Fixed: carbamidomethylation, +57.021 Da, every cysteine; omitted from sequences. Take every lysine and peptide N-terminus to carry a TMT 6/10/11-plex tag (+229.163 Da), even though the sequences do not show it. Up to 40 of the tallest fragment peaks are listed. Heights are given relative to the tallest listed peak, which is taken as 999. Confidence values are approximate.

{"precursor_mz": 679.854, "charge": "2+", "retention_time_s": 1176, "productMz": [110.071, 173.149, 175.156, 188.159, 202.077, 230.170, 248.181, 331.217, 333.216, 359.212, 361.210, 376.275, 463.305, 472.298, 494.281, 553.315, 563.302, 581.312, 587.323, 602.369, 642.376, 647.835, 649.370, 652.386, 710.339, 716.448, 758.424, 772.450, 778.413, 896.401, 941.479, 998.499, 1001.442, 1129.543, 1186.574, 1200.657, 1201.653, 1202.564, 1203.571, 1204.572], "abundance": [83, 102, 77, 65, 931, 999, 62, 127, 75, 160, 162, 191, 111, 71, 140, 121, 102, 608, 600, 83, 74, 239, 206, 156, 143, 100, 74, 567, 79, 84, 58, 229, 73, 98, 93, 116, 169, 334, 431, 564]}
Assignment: MGYEGESK, 0.99
Formula: C53[13C]8H97N11[15N]2O19S | Calculated monoisotopic mass: 1357.6953 Da | Explained intensity: 27% | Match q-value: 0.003 | Protein: TonB-dependent receptor (EU348_08880, A0A411DLW0) | Location: 215-222 | Observed mass: 1357.693 Da | Termini: one end was not made by the enzyme | Residues the ladder does not order: G5-E6
Labelled peaks: 230.170 is intact tag, 998.499 is y7, 649.370 is y4, 376.275 is y1, 361.210 is b1, 710.339 is b4, 463.305 is y2, 896.401 is b6, 778.413 is y5, 333.216 is a1, 941.479 is y6

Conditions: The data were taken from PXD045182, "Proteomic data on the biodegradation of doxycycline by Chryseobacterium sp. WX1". The analysed material came from Chryseobacterium sp. P567. Experimental condition: strain: WX1; material: cells; time: 24 h; medium: doxycycline degradation medium. Protease: trypsin. How were the spectra acquired? On Orbitrap Exploris 480, using HCD.